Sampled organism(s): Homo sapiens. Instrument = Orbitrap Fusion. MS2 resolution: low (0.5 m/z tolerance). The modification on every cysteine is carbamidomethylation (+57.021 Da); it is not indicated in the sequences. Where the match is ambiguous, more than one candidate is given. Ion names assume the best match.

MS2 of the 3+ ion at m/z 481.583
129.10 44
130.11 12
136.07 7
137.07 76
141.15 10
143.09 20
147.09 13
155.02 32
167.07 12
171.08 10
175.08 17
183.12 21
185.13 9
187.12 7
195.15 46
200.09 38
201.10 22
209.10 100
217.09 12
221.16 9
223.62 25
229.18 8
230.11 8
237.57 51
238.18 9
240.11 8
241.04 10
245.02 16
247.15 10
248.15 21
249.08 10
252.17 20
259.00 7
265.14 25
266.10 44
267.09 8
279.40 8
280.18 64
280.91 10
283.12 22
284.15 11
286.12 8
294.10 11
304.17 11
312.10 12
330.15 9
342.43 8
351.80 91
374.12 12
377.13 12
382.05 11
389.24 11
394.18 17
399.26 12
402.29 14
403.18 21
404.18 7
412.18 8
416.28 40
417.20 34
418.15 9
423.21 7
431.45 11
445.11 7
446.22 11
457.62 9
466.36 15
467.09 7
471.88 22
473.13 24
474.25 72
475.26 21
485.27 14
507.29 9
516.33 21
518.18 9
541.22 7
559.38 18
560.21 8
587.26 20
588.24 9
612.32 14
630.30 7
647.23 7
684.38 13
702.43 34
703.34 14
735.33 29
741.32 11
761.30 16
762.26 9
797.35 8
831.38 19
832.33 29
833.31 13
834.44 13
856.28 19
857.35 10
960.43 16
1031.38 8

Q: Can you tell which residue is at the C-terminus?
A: K, that is, lysine.

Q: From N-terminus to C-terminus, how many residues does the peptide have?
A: 12 amino acid residues.

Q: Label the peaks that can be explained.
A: [(209.10, "b3++"), (351.80, "b6++"), (137.07, "y1-H2O"), (474.25, "b4"), (280.18, "b2"), (237.57, "b4++"), (266.10, "y2-NH3"), (416.28, "b7++"), (702.43, "b6"), (155.02, "y1"), (265.14, "y2-H2O"), (283.12, "y2"), (475.26, "b4 isotope"), (516.33, "b9++"), (252.17, "a2"), (587.26, "b5"), (856.28, "y7"), (831.38, "b7"), (559.38, "a5"), (394.18, "y3-H2O"), (960.43, "b8"), (703.34, "b6 isotope"), (612.32, "y5"), (485.27, "y8++"), (684.38, "b6-H2O"), (389.24, "a3"), (446.22, "a4"), (741.32, "y6"), (857.35, "y7 isotope"), (588.24, "b5 isotope"), (412.18, "y3"), (1031.38, "b9")]

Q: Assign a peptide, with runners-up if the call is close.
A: R[Label:13C(6)15N(4)]LHGLDEEAEQK[Label:13C(6)15N(2)]
How sure: high

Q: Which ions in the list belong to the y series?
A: y1, y2, y3, y5, y6, y7 and y8.

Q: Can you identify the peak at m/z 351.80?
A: It is b6++ at m/z 351.80: the first 6 residues (RLHGLD), charge 2+.